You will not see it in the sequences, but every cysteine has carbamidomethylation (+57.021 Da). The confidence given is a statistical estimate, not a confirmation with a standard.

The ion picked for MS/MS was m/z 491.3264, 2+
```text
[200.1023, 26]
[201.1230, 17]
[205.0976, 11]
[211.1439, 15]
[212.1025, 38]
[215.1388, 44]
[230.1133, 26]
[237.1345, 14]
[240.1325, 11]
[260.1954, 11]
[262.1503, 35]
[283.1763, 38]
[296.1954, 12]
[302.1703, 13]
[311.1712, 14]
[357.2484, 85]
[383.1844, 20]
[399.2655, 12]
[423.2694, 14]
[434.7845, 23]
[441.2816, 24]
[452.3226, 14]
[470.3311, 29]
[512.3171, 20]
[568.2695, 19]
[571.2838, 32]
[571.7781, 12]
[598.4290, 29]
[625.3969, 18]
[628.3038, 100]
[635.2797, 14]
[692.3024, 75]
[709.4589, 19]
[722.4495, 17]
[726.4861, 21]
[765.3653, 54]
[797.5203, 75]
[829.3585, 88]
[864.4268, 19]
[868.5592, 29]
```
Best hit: LAAQKLPIK
Match probability: 0.99
Modified residues: none
Molecular formula: C46H84N12O11
Monoisotopic mass: 980.6383 Da
Share of listed intensity explained: 36%
Bond coverage: 7 of 8
Protein: Large ribosomal subunit protein uL16 (rplP, B1XJT2)
Protein positions: 120-128
What each peak is:
```text
[200.1023, 26] = ?
[201.1230, 17] = ?
[205.0976, 11] = ?
[211.1439, 15] = ?
[212.1025, 38] = ?
[215.1388, 44] = ?
[230.1133, 26] = ?
[237.1345, 14] = ?
[240.1325, 11] = ?
[260.1954, 11] = y2
[262.1503, 35] = ?
[283.1763, 38] = ?
[296.1954, 12] = ?
[302.1703, 13] = ?
[311.1712, 14] = ?
[357.2484, 85] = y3
[383.1844, 20] = ?
[399.2655, 12] = y7^2+
[423.2694, 14] = ?
[434.7845, 23] = y8^2+
[441.2816, 24] = internal AQKL
[452.3226, 14] = y4-H2O
[470.3311, 29] = y4
[512.3171, 20] = b5
[568.2695, 19] = ?
[571.2838, 32] = ?
[571.7781, 12] = ?
[598.4290, 29] = y5
[625.3969, 18] = b6
[628.3038, 100] = ?
[635.2797, 14] = ?
[692.3024, 75] = ?
[709.4589, 19] = y6-NH3
[722.4495, 17] = b7
[726.4861, 21] = y6
[765.3653, 54] = ?
[797.5203, 75] = y7
[829.3585, 88] = ?
[864.4268, 19] = ?
[868.5592, 29] = y8
```

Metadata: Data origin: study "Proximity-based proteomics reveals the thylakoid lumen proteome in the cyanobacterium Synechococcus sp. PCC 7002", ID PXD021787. Species in the dataset: Synechococcus sp. and Picosynechococcus sp. PCC 7002. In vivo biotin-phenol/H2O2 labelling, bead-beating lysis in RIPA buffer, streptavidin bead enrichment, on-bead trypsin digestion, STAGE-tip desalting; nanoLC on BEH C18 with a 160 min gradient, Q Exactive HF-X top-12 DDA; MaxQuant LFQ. Sample conditions: strain: PCC 7002; material: cells; medium: A+ medium, 37 °C, continuous light; treatment: biotin-phenol 2.5 mM 30 min then H2O2 10 mM 1 min (APEX2 labelling); extract: streptavidin enrichment of biotinylated proteins, on-bead trypsin digest. The proteins underwent trypsin digestion. MS instrument: Q Exactive HF-X. Charge deconvolution was applied to those fragments whose charge was readable.